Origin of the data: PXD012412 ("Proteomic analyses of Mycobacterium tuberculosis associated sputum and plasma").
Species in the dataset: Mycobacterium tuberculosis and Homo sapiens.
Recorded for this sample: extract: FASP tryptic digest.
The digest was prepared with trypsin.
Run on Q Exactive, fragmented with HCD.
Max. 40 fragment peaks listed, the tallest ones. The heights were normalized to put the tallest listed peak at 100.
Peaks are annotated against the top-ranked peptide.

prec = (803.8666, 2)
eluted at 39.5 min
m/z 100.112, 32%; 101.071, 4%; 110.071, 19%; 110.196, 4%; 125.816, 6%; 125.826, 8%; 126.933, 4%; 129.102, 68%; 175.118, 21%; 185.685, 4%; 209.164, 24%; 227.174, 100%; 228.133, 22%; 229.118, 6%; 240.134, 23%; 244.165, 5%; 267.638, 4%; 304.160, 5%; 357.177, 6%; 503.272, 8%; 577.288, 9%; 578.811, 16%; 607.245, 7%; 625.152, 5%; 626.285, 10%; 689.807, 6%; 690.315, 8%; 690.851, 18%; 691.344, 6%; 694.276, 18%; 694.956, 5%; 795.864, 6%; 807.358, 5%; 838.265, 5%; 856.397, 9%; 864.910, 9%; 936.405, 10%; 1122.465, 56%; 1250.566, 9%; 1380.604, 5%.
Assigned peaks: 175.118: y1 | 304.160: y2 | 607.245: y4 | 694.276: y5 | 807.358: y6 | 936.405: y7 | 1122.465: y9 | 1250.566: y10 | 690.315: y11++ | 228.133: b3 | 357.177: b4 | 101.071: a2
Ranking:
- GAVEKGEELSC(+71.04)EER (75%)
Observed mass: 1605.719 Da